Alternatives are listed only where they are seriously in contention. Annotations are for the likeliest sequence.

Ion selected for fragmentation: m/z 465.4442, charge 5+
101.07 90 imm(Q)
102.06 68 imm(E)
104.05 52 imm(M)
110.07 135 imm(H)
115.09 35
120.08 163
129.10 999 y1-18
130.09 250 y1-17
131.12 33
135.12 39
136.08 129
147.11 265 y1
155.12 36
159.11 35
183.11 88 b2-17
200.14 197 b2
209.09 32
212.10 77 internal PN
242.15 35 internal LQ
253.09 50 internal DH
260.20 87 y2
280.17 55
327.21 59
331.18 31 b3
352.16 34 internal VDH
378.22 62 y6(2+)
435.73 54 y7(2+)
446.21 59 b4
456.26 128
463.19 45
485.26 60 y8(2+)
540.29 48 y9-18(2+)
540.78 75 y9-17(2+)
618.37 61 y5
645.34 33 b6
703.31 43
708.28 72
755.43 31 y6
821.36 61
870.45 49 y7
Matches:
- AKMDAKQEPNLQVDHMNLLK	99%
Mods: none; Elemental formula: C99H167N29O31S2; Calculated mass: 2322.1824 Da; Bond coverage: 10 of 19; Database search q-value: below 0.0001; Protein's organism: Mus musculus; Precursor neutral mass: 2322.185 Da

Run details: The sample originates from Mus musculus. The study measures protein turnover and expression of intestinal epithelial cell proteins in mice by in vivo stable isotope labelling over time. Five intestinal segments are compared, and germ-free mice are compared with conventionally raised mice. Protease: trypsin. Fragmentation: HCD.